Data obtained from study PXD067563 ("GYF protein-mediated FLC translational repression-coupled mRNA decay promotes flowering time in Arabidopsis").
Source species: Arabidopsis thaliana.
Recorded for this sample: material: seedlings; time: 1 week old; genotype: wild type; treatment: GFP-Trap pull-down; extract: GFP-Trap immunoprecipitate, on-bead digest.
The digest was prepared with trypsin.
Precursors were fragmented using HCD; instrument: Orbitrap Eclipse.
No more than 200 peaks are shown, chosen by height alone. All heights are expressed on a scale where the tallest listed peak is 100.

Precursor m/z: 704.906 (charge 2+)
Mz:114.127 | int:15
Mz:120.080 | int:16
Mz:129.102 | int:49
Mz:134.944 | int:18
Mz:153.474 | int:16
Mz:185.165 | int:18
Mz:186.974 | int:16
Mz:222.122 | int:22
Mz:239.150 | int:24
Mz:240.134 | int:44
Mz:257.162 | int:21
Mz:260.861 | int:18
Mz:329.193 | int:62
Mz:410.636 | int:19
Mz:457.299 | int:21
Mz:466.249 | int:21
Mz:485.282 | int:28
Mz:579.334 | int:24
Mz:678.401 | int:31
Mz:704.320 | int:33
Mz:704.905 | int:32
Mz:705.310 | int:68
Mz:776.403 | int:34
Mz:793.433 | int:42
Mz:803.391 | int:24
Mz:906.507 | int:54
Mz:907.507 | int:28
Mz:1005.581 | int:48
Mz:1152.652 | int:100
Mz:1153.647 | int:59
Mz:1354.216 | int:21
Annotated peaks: 329.193 = y_3 +PGR; 466.249 = y_4 +H; 579.334 = y_5 +L; 678.401 = y_6 +V; 793.433 = y_7 +D; 906.507 = y_8 +I; 1005.581 = y_9 +V; 1152.652 = y_10 +F; 257.162 = b_2 +KQ; 776.403 = y_7-NH3; 239.150 = b_2-H2O; 240.134 = b_2-NH3; 485.282 = b_4-H2O; 704.905 = p++; 120.080 = imm F; 907.507 = y_8 isotope; 1153.647 = y_10 isotope
Assignment: KQFVIDVLHPGR, probability 99%
Mods: none
Calculated mass: 1407.7987 Da
Explained intensity: 65%
Order taken from the database: K1-Q2, P10-R12